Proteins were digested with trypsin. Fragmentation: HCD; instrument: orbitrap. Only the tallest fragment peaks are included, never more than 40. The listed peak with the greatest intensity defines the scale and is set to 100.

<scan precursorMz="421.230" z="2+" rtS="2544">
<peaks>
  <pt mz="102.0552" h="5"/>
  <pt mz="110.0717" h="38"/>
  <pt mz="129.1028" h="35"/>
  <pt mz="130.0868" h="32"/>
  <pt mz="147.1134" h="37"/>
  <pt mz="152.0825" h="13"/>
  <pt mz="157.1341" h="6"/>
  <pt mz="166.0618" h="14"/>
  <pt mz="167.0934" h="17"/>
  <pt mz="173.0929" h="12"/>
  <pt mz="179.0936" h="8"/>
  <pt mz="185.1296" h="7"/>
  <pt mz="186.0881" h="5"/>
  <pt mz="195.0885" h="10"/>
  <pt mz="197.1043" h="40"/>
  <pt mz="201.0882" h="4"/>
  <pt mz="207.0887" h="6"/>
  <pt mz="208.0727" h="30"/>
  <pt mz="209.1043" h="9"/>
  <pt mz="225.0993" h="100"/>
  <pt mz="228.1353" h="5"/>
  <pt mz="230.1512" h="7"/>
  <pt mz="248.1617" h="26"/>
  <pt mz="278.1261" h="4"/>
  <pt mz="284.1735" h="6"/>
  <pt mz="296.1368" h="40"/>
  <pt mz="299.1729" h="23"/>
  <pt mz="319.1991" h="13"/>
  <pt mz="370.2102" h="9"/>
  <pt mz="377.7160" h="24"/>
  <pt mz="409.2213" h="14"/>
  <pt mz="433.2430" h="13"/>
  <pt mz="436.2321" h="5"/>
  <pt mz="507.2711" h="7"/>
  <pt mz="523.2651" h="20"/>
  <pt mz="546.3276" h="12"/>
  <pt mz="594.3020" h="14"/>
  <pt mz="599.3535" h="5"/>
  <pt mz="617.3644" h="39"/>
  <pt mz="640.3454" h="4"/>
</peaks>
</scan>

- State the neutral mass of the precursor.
  By the relation M = (m/z − 1.00728) × 2, M is 840.445 Da.

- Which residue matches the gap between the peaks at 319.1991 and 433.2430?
  Between the peaks lies a gap of 114.0439, matching asparagine (N), for which the residue mass is 114.0429.

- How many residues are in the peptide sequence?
  Its length is 8 residues.

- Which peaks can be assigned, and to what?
  * 110.0717 = immonium H
* 129.1028 = y1-H2O
* 130.0868 = y1-NH3
* 147.1134 = y1
* 157.1341 = int. AL-CO
* 173.0929 = int. AT
* 185.1296 = int. AL
* 186.0881 = int. NA
* 197.1043 = a2
* 207.0887 = b2-H2O
* 209.1043 = int. HA
* 225.0993 = b2
* 228.1353 = int. LN
* 230.1512 = y2-H2O
* 248.1617 = y2
* 278.1261 = b3-H2O
* 296.1368 = b3
* 299.1729 = int. ALN
* 319.1991 = y3
* 370.2102 = int. ALNA
* 377.7160 = y7^2
* 409.2213 = b4
* 433.2430 = y4
* 436.2321 = int. HALN
* 523.2651 = b5
* 546.3276 = y5
* 594.3020 = b6
* 599.3535 = y6-H2O
* 617.3644 = y6

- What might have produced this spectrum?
  SHALNATK
Match confidence: 0.99
Runners-up: none found

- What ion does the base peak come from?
  mz=225.0993; ion=b2; description=the first 2 residues (SH), charge 1+